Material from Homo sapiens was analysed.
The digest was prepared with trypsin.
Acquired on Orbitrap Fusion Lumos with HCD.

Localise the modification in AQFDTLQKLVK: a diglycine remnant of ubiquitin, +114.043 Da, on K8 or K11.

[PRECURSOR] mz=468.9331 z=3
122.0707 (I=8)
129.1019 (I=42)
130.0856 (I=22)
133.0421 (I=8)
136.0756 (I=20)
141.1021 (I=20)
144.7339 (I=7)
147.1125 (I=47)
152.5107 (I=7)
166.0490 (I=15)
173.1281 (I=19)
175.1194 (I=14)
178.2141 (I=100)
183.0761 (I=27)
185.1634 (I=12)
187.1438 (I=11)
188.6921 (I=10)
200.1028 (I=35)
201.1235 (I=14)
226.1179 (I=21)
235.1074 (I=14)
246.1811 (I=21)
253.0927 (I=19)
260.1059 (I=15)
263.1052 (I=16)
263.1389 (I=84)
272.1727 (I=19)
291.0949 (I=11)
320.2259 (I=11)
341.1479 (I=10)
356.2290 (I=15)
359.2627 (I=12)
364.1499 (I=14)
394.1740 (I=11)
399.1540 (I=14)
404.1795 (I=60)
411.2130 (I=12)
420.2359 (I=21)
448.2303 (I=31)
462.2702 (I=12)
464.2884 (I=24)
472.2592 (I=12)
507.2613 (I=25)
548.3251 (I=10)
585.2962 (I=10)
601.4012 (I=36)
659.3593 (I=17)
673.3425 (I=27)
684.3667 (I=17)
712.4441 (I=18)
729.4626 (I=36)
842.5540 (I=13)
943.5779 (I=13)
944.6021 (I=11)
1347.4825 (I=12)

The site is K8, that is, AQFDTLQK(gg)LVK. Compatible with y1 at 147.1125, y2 at 246.1811 and y3 at 359.2627: K8. Not compatible: K11.

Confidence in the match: 99%
Peak assignments:
147.1125	y1
246.1811	y2
359.2627	y3
601.4012	y4
729.4626	y5
842.5540	y6
200.1028	b2
129.1019	y1-H2O
130.0856	y1-NH3
712.4441	y5-NH3
183.0761	b2-NH3
364.1499	internal FDT